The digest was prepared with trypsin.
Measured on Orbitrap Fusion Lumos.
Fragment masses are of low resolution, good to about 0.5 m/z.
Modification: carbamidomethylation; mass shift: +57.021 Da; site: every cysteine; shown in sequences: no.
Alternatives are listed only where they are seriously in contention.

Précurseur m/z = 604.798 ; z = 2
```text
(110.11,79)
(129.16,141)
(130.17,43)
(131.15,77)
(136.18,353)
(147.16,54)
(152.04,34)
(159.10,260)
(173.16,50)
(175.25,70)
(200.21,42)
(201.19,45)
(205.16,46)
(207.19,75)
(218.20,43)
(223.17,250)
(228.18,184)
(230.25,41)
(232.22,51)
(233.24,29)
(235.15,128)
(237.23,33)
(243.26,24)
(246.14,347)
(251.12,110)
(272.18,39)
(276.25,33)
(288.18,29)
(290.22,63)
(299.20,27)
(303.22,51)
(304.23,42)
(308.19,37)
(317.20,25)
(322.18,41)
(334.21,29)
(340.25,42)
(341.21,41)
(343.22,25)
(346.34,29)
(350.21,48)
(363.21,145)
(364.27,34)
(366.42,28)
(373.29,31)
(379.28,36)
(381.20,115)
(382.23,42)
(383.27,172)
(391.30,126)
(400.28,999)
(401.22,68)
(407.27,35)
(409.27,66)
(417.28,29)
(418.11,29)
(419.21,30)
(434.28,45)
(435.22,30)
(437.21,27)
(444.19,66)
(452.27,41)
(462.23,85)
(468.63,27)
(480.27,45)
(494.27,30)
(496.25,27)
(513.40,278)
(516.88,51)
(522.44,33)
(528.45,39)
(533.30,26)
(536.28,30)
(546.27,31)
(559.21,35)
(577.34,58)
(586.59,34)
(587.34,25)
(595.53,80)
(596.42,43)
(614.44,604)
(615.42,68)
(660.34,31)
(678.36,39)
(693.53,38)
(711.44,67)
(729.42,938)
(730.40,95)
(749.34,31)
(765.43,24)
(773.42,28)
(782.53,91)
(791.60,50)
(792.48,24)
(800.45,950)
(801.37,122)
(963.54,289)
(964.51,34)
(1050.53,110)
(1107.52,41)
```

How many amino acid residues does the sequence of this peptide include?
12 residues.

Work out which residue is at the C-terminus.
Arginine (R).

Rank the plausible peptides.
TGSYADTLPAGR (confidence 99%)

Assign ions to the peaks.
| m/z | ion |
|---|---|
| 175.25 | y1 |
| 232.22 | y2 |
| 303.22 | y3 |
| 400.28 | y4 |
| 513.40 | y5 |
| 614.44 | y6 |
| 729.42 | y7 |
| 800.45 | y8 |
| 963.54 | y9 |
| 1050.53 | y10 |
| 1107.52 | y11 |
| 159.10 | b2 |
| 246.14 | b3 |
| 409.27 | b4 |
| 480.27 | b5 |
| 383.27 | y4-NH3 |
| 711.44 | y7-H2O |
| 782.53 | y8-H2O |
| 228.18 | b3-H2O |
| 391.30 | b4-H2O |
| 462.23 | b5-H2O |
| 577.34 | b6-H2O |
| 678.36 | b7-H2O |
| 131.15 | a2 |
| 218.20 | a3 |
| 381.20 | a4 |
| 452.27 | a5 |
| 136.18 | imm(Y) |
| 401.22 | y4 M+1 |
| 615.42 | y6 M+1 |
| 730.40 | y7 M+1 |
| 801.37 | y8 M+1 |
| 964.51 | y9 M+1 |

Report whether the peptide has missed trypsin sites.
It has none.